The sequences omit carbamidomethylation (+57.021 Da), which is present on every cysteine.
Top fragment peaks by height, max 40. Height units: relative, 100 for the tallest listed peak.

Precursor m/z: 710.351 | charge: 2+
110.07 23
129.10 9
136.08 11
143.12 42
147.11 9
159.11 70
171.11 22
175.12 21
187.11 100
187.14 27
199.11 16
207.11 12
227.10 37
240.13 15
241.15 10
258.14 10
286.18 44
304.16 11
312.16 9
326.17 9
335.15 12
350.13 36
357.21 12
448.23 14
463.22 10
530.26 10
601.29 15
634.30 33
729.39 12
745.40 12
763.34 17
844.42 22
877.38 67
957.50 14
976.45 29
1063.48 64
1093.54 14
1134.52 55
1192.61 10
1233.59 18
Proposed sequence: SVVASVNEGEICR
Conf.: high, 99%
Modified residues: only the fixed ones
Formula: C57H98N18O22S
Matched intensity: 65%
Backbone bonds with an ion: 10 of 12
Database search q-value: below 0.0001
Species: Myxococcus xanthus
Measured neutral mass: 1418.687 Da
Fragment ions: 175.12 -> y1 +R, 335.15 -> y2 +C, 448.23 -> y3 +I, 634.30 -> y5 +GE, 763.34 -> y6 +E, 877.38 -> y7 +N, 976.45 -> y8 +V, 1063.48 -> y9 +S, 1134.52 -> y10 +A, 1233.59 -> y11 +V, 187.11 -> b2 +SV, 286.18 -> b3 +V, 357.21 -> b4 +A, 159.11 -> a2, 143.12 -> VA-28 internal, 171.11 -> VA internal, 240.13 -> VAS-18 internal, 258.14 -> VAS internal

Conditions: The sample was prepared from Myxococcus xanthus DK 1622. Recorded for this sample: strain: DK1622 derivative. Cleaved with trypsin. Spectra from Q Exactive.